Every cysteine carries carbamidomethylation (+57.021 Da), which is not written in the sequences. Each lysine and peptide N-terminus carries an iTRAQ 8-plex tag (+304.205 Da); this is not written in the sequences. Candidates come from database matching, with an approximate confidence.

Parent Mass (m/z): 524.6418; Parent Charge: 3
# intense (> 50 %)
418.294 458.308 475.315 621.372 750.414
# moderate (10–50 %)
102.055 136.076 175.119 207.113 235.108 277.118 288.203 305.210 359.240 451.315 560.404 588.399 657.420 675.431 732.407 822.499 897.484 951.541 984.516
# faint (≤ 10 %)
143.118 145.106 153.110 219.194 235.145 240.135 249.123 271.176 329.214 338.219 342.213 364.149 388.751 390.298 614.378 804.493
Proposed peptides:
#1 IGLSFEYVALR (confidence 0.99)
Mass error: +0.6 ppm
Share of listed intensity explained: 92%
Organism: Phaeodactylum tricornutum
Precursor neutral mass: 1570.904 Da
Interpreted peaks: {"y5": 621.372, "b2": 475.315, "y6": 750.414, "y4": 458.308, "b1": 418.294, "y3": 359.240, "imm. Y": 136.076, "b3": 588.399, "b4-H2O": 657.420, "b4": 675.431, "internal SF-CO": 207.113, "y7": 897.484, "y1": 175.119, "y8": 984.516, "b6": 951.541, "intact tag": 305.210, "imm. E": 102.055, "internal FE": 277.118, "a3": 560.404, "y2": 288.203, "y6-H2O": 732.407, "b5": 822.499, "internal SF": 235.108, "y3-NH3": 342.213, "y2-NH3": 271.176, "a1": 390.298, "internal SFE": 364.149, "internal FE-CO": 249.123, "b5-H2O": 804.493}

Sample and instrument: The sample analysed here came from Phaeodactylum tricornutum. Recorded for this sample: material: cells. Peptides were produced with trypsin as the protease. The instrument in this experiment was LTQ Orbitrap Velos.